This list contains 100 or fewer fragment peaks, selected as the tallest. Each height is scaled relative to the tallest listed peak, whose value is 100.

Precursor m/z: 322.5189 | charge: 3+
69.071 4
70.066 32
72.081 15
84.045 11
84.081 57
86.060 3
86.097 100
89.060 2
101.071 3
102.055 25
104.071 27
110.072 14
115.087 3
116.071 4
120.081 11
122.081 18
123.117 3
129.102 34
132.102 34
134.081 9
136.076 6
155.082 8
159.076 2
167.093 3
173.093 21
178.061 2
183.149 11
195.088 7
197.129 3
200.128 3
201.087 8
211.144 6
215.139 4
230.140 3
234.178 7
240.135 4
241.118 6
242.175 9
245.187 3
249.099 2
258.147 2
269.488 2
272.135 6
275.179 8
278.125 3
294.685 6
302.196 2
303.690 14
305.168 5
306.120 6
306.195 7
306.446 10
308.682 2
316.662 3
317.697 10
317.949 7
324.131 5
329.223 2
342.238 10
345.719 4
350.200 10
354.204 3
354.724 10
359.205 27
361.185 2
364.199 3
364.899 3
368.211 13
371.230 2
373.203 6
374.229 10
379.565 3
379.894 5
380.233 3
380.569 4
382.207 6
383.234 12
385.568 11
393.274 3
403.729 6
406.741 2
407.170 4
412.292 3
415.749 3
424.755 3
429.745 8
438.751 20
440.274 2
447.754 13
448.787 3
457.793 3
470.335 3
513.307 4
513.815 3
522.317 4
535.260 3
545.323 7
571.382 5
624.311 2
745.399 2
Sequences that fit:
1) AEGHTKPIL [99%]
Modifications: none; Molecular formula: C43H72N12O13; Monoisotopic mass: 964.5342 Da; Precursor error: +0.7 ppm; Share of listed intensity explained: 46%; Bond coverage: 8 of 8; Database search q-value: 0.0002; Source protein: Kinesin-like protein KIF21B (KIF21B, O75037); Position in protein: 1304-1312; Species: Homo sapiens; Observed mass: 964.535 Da
Matched peaks:
- immonium P, 70.066
- immonium E-H2O, 84.045
- immonium K-NH3, 84.081
- immonium L/I, 86.097
- immonium E, 102.055
- immonium H, 110.072
- y_1, 132.102
- a_2, 173.093
- b_2, 201.087
- y_2, 245.187
- int EGH-H2O, 306.120
- int EGH, 324.131
- y_3, 342.238
- y_6-H2O^2, 345.719
- y_6^2, 354.724
- b_7^2, 361.185
- y_7-H2O^2, 374.229
- y_7^2, 383.234
- y_8-H2O^2, 438.751
- y_8^2, 447.754
- y_4, 470.335
- y_5, 571.382
- b_6, 624.311

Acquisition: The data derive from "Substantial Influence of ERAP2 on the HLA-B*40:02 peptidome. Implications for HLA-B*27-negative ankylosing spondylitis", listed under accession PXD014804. In terms of species, the sample is from Homo sapiens. HLA class I peptides immunopurified from 1x10^9 cells with W6/32 antibody, eluted with 1% TFA, 5 kDa filtered; Reprosil C18-Aqua capillary column, 180 min 7-40% acetonitrile gradient, Q Exactive Plus data-dependent MS/MS. Recorded for this sample: strain: HMy2.C1R transfected with HLA-B*40:02; material: B lymphoblastoid cells; extract: HLA class I-bound peptides (W6/32 immunoaffinity, acid elution). The peptides were not produced by a protease digestion step. Fragment ions were generated by HCD.